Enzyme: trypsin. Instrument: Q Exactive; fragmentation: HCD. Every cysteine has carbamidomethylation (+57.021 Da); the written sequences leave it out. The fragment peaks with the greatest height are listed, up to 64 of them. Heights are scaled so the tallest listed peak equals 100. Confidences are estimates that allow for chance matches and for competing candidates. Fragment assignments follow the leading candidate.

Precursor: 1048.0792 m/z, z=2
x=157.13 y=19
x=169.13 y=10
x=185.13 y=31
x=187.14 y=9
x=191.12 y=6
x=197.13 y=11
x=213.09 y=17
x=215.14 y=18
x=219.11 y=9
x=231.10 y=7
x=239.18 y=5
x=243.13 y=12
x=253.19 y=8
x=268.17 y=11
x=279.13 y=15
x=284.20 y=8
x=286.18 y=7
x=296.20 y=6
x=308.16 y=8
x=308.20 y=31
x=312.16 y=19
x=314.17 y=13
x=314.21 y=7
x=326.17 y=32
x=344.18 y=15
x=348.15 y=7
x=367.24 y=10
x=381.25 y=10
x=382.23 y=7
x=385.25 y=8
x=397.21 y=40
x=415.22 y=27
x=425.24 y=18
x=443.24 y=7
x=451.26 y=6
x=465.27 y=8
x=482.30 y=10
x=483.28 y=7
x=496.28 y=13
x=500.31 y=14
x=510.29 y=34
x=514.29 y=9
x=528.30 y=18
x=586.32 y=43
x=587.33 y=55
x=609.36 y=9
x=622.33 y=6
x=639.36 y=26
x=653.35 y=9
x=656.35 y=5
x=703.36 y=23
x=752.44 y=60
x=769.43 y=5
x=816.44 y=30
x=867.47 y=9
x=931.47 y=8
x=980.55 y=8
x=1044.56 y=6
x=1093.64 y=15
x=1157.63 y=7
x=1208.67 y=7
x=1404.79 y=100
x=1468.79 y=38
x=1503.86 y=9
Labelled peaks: 703.36 [y6]; 816.44 [y7]; 931.47 [y8]; 1044.56 [y9]; 1157.63 [y10]; 1468.79 [y13]; 185.13 [b2]; 314.17 [b3]; 415.22 [b4]; 528.30 [b5]; 639.36 [y6-CH4SO]; 752.44 [y7-CH4SO]; 867.47 [y8-CH4SO]; 980.55 [y9-CH4SO]; 1093.64 [y10-CH4SO]; 1208.67 [y11-CH4SO]; 1404.79 [y13-CH4SO]; 1503.86 [y14-CH4SO]; 397.21 [b4-H2O]; 510.29 [b5-H2O]; 609.36 [b6-H2O]; 157.13 [a2]; 286.18 [a3]; 500.31 [a5]; 296.20 [int VPV]; 312.16 [int PVD]; 314.21 [int TLV]; 326.17 [int DLP]; 344.18 [int LET]; 367.24 [int LPVG]; 425.24 [int PVDI]; 653.35 [int PVDIID]
Candidate: ALETLVPVDIIDLPVGM[Oxidation]QR, confident
Molecular formula: C93H159N23O29S
Error: +2.1 ppm
Explained intensity: 63%
Bond coverage: 10 of 18
Precursor neutral mass: 2094.144 Da
Residues the ladder does not order: A1-L2, P7-D9, P14-R19